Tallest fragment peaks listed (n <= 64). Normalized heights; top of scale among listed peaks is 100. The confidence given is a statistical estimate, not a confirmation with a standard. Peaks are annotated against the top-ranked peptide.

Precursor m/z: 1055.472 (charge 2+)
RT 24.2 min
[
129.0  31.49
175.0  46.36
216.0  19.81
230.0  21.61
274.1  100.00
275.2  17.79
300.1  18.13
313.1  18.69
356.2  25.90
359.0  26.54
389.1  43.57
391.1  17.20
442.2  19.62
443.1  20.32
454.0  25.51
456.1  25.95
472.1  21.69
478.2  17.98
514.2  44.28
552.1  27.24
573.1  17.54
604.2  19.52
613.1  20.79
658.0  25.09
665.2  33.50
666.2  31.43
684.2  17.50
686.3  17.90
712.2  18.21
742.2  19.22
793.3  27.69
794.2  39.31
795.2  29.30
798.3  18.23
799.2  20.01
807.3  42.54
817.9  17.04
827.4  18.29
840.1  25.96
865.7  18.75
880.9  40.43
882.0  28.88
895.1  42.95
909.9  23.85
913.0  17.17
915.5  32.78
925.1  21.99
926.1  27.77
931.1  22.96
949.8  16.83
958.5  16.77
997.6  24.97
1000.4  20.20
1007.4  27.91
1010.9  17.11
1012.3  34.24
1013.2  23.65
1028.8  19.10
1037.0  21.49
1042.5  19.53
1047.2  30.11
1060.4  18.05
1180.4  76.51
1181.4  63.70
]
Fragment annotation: 175.0 is y1; 274.1 is y2; 389.1 is y3; 552.1 is y4; 665.2 is y5; 794.2 is y6; 925.1 is y7; 1012.3 is y8; 1180.4 is y10; 472.1 is b4; 454.0 is b4-H2O; 684.2 is b6-H2O; 798.3 is b7-H2O; 799.2 is b7-NH3; 573.1 is a5; 1047.2 is parent-NH3²⁺; 1013.2 is y8 iso1; 1181.4 is y10 iso1
Peptide call: ELNDETNNPASMELYDVR
Reliability: 0.99
Formula: C87H136N24O35S
Cleavages seen: 10 of 17
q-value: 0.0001
Precursor neutral mass: 2108.929 Da
Order not shown by the fragments: E1-D4, E5-N8, P9-A10

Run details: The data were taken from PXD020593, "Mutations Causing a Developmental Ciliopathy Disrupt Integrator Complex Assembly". Species listed for the study: Drosophila melanogaster and Homo sapiens. Experimental condition: strain: S2. Digestion: trypsin. Instrument used: Orbitrap Fusion. MS2 resolution: low (0.5 m/z tolerance).